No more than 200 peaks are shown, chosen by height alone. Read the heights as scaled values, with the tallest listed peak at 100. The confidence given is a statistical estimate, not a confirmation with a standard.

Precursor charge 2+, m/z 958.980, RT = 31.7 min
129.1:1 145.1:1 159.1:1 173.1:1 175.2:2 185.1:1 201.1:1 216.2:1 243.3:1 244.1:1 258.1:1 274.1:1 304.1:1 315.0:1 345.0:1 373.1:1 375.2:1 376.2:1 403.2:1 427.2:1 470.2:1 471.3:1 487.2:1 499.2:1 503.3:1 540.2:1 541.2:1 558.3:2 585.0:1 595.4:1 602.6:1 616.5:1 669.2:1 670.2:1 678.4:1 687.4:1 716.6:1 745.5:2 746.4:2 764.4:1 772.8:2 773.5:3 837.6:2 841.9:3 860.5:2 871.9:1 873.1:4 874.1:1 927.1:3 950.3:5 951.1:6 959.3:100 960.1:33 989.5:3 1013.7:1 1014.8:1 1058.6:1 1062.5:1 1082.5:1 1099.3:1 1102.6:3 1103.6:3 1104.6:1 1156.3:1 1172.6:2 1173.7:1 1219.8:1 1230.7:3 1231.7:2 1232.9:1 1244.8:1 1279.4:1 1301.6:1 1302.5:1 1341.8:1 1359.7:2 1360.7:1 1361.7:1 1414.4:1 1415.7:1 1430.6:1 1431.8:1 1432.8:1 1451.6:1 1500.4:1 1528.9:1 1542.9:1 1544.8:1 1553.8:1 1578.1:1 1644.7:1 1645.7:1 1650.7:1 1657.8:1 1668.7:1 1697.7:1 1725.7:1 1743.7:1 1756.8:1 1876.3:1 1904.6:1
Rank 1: TAAENAEKIEDELKAER (confidence 0.99)
Share of listed intensity explained: 23%
Cleavages seen: 15 of 16
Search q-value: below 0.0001
Source protein: Leucine-rich repeat flightless-interacting protein 2 (Lrrfip2, Q91WK0)
Residues: 357-373
Protein's organism: Mus musculus
Order taken from the database: T1-A2
Peak labels: a2 = 145.1 | b2 = 173.1 | y1 = 175.2 | a3 = 216.2 | b3 = 244.1 | y2 = 304.1 | b4 = 373.1 | y3 = 375.2 | b5-NH3 = 470.2 | b5 = 487.2 | y4 = 503.3 | b6-H2O = 540.2 | b6-NH3 = 541.2 | b6 = 558.3 | y5 = 616.5 | b7-H2O = 669.2 | b7-NH3 = 670.2 | b7 = 687.4 | y6 = 745.5 | y14++ = 837.6 | y7 = 860.5 | b16++ = 871.9 | y15++ = 873.1 | precursor-H2O++ = 950.3 | y8 = 989.5 | y9 = 1102.6 | y9 13C = 1103.6 | b11 = 1172.6 | b11 13C = 1173.7 | y10 = 1230.7 | y10 13C = 1231.7 | b12 = 1301.6 | b12 13C = 1302.5 | y11-H2O = 1341.8 | y11 = 1359.7 | y11 13C = 1360.7 | y12 = 1430.6 | y12 13C = 1431.8 | y13 = 1544.8

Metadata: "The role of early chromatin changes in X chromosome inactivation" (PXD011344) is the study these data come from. The sample analysed here came from Mus musculus. Recorded for this sample: strain: TX1072 female embryonic stem cell line or derived clone; material: embryonic stem cell nuclear extract; extract: anti-FLAG immunoprecipitation, on-bead digest. Proteolysis was carried out with trypsin. Acquisition: HCD on Orbitrap Fusion. Fragments were measured at unit resolution, so match them within 0.5 m/z.